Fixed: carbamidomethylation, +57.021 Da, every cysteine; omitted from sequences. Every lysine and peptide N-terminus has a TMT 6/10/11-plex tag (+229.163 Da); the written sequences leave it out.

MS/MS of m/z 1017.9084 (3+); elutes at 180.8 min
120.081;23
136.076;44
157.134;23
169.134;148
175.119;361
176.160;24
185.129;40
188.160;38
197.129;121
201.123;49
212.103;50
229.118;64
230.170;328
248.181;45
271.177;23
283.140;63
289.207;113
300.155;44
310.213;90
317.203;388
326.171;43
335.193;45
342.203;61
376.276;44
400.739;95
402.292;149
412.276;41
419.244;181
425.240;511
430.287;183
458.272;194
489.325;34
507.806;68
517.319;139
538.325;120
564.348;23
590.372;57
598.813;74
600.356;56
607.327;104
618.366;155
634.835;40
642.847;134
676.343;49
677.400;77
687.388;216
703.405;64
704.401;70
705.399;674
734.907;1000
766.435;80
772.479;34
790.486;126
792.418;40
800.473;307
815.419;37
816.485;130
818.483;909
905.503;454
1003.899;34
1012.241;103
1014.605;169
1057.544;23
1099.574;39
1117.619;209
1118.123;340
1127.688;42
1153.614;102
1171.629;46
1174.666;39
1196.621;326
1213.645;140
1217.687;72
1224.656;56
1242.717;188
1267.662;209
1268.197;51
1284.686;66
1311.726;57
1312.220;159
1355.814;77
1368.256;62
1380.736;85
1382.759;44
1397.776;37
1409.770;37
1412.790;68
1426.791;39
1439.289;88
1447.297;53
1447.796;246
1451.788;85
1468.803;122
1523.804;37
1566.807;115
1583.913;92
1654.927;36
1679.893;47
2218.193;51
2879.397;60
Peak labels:
175.119: y1
419.244: y3
676.343: y5
1213.645: y10
607.327: y10^2
1284.686: y11
642.847: y11^2
1397.776: y12
1468.803: y13
734.907: y13^2
792.418: y14^2
905.503: y16^2
1117.619: y20^2
1217.687: y22^2
1268.197: y23^2
1311.726: y24^2
1368.256: y25^2
317.203: b1
430.287: b2
517.319: b3
618.366: b4
705.399: b5
818.483: b6
1014.605: b8
1127.688: b9
1242.717: b10
1583.913: b13
1382.759: b24^2
271.177: y2-17
815.419: y6-17
1099.574: y9-17
1196.621: y10-17
598.813: y10-17^2
1267.662: y11-17
1380.736: y12-17
1451.788: y13-17
1566.807: y14-17
1679.893: y15-17
412.276: b2-18
600.356: b4-18
687.388: b5-18
800.473: b6-18
289.207: a1
402.292: a2
489.325: a3
590.372: a4
677.400: a5
790.486: a6
1012.241: precursor-17^3
157.134: internal-AI-28
169.134: internal-PV-28
185.129: internal-AI
197.129: internal-PV
201.123: internal-IS
212.103: internal-PN
229.118: internal-LD
283.140: internal-APN
300.155: internal-IDA
310.213: internal-LPV
342.203: internal-LDL
425.240: internal-PVLD
538.325: internal-PVLDL
230.170: tag ion
1118.123: y20^2 13C
1312.220: y24^2 13C
Peptide call: SISTSLPVLDLIDAIAPNAVRQEMIR (almost certain)
Modified residues: only the fixed ones
Precursor mass error: +1.1 ppm
Matched intensity: 83%
From protein: Plastin-1 (PLS1, Q14651)
Residues: 546-571
Measured neutral mass: 3050.703 Da
Order taken from the database: P7-V8, P17-R21, Q22-E23

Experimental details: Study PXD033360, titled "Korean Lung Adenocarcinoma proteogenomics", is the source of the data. Source species: Homo sapiens. The sample: material: lung tissue; clinical group: never-smoker lung adenocarcinoma without EGFR or ALK alteration; extract: tryptic peptides, high-pH reversed-phase fraction, global proteome; fraction: 24. The enzyme used for digestion was trypsin. MS2 spectra: HCD, acquired on Q Exactive.